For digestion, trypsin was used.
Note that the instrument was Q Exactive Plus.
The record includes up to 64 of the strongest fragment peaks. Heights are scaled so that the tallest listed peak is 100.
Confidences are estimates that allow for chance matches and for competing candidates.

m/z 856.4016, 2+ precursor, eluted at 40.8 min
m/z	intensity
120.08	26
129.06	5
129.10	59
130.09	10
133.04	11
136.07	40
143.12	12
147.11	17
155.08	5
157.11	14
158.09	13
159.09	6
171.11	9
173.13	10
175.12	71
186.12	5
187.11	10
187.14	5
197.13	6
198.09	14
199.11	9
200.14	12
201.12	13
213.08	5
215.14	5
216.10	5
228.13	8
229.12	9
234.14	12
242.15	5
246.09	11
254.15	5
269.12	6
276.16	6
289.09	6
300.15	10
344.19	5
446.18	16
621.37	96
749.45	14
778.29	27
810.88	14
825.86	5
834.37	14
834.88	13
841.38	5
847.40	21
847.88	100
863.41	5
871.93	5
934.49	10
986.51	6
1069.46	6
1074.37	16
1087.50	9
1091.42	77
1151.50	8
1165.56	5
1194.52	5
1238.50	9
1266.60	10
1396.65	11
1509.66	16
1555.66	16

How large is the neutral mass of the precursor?
Computed: 1710.789 Da. Method: (m/z − 1.00728) × 2.

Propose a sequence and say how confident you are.
RC[+57.0215]ETAC[+57.0215]PTDFLSVR
Confidence in the match: 0.99
Alternative assignments: none

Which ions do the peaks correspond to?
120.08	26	F immonium
129.06	5	?
129.10	59	?
130.09	10	?
133.04	11	C(cam) immonium
136.07	40	?
143.12	12	?
147.11	17	?
155.08	5	?
157.11	14	y1-H2O
158.09	13	y1-NH3
159.09	6	?
171.11	9	internal-PT-CO
173.13	10	internal-LS-CO
175.12	71	y1
186.12	5	?
187.11	10	internal-SV
187.14	5	?
197.13	6	?
198.09	14	?
199.11	9	internal-PT
200.14	12	?
201.12	13	internal-LS
213.08	5	?
215.14	5	?
216.10	5	?
228.13	8	?
229.12	9	?
234.14	12	?
242.15	5	?
246.09	11	?
254.15	5	?
269.12	6	?
276.16	6	?
289.09	6	?
300.15	10	?
344.19	5	y3-NH3
446.18	16	b3
621.37	96	y5
749.45	14	?
778.29	27	b6
810.88	14	?
825.86	5	?
834.37	14	?
834.88	13	?
841.38	5	?
847.40	21	p-H2O^2
847.88	100	p-NH3^2
863.41	5	?
871.93	5	?
934.49	10	y8
986.51	6	?
1069.46	6	?
1074.37	16	b9-NH3
1087.50	9	?
1091.42	77	b9
1151.50	8	?
1165.56	5	y10
1194.52	5	?
1238.50	9	b10
1266.60	10	y11
1396.65	11	?
1509.66	16	?
1555.66	16	y13

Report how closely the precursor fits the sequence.
The theoretical m/z is 856.3982, which gives an error of +4.0 ppm.

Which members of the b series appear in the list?
b3, b6, b9 and b10.

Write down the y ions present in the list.
y1, y5, y8, y10, y11 and y13.

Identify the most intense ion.
What appears at m/z 847.88 is p-NH3^2, namely the whole peptide after loss of ammonia.